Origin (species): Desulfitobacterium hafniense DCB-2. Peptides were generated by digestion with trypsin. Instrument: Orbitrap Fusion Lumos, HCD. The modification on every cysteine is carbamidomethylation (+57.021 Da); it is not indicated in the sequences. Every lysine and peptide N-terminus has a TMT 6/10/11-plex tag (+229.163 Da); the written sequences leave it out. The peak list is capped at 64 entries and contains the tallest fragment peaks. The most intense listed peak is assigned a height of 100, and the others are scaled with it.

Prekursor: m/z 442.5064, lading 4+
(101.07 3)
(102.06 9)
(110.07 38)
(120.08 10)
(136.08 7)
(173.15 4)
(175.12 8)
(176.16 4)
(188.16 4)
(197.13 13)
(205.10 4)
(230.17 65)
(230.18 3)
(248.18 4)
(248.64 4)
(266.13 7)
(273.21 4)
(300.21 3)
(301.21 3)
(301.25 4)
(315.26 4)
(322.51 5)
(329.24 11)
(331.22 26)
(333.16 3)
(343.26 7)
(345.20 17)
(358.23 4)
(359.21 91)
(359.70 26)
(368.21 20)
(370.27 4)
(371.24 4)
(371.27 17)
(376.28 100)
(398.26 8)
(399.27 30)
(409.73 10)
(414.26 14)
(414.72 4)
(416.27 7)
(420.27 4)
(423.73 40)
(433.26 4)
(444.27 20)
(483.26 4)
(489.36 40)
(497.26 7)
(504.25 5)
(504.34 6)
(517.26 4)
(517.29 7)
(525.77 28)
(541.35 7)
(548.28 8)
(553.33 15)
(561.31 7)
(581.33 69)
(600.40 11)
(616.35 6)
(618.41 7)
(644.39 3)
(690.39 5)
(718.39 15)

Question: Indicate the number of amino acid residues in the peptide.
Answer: A total of 11 residues.

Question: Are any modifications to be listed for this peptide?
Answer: Nope.

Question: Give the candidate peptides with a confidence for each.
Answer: DVHHQFGVELK
Confidence in the match: 99%

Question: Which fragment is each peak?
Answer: imm(Q) (101.07), imm(E) (102.06), imm(H) (110.07), imm(F) (120.08), FG internal (205.10), cleaved tag (230.17), HQ internal (266.13), QFG internal (333.16), b1 (345.20), b4(2+) (359.70), y1 (376.28), b5-18(2+) (414.72), a2 (416.27), b5(2+) (423.73), b2 (444.27), y2 (489.36), b6(2+) (497.26), b7-17(2+) (517.26), b7(2+) (525.77), a3 (553.33), b3 (581.33), y3-18 (600.40), y3 (618.41), a4 (690.39), b4 (718.39)

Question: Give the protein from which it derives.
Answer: UDP-N-acetylenolpyruvoylglucosamine reductase (murB, B8FT55), residues 274 to 284.

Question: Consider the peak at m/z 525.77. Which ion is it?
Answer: What appears at m/z 525.77 is b7(2+), namely the first 7 residues (DVHHQFG), charge 2+.

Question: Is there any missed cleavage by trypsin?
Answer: Zero.

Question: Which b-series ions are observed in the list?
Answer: b1, b2, b3, b4, b5, b6 and b7.